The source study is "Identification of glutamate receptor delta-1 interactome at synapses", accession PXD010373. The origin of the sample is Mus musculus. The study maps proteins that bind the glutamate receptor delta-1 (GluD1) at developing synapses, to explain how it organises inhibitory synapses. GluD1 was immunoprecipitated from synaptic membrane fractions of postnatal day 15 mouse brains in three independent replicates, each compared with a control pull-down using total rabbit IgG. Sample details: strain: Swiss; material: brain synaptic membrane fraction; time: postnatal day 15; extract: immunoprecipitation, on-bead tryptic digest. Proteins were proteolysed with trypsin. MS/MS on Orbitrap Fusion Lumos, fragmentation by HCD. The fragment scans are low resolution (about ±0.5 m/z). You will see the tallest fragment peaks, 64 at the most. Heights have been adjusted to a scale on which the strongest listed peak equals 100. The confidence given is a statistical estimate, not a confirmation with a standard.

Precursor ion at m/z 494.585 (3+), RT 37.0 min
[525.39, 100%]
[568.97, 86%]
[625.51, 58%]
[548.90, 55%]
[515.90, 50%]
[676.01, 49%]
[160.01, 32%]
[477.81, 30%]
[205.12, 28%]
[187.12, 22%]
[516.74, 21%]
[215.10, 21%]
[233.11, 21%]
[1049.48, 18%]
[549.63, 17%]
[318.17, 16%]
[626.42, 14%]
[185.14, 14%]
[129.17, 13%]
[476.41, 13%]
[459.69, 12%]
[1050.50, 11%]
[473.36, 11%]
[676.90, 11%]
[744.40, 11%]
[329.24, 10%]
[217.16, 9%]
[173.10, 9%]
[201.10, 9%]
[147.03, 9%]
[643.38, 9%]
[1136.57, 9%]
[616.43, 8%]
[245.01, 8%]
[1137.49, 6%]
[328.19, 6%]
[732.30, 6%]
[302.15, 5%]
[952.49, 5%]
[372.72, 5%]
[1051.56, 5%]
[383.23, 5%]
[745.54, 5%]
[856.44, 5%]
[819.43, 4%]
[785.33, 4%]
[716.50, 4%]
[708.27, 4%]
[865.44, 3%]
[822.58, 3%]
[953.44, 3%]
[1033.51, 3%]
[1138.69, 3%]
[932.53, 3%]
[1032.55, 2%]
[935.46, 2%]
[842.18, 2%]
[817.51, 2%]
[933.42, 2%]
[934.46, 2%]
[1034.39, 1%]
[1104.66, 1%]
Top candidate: MTLSPSYRLDNGK, 99%
PTMs: none; Chemical formula: C63H104N18O21S; Monoisotopic mass: 1480.7344 Da; Intensity explained: 59%; Bonds covered: 7 of 12; Protein's organism: Mus musculus
Peak labels:
129.17: y1-H2O
147.03: y1
160.01: y3 2+
187.12: y2-NH3
205.12: a2
215.10: b2-H2O
217.16: y4 2+ or b4 2+
233.11: b2
318.17: y3 or a3
328.19: b3-H2O
459.69: b8-H2O 2+
525.39: y9 2+ or b9 2+
568.97: y10 2+
616.43: y11-H2O 2+
625.51: y11 2+
676.01: y12 2+
865.44: y7
935.46: y8-NH3
952.49: y8
953.44: y8 iso1
1049.48: y9 or b9
1136.57: y10
1137.49: y10 iso1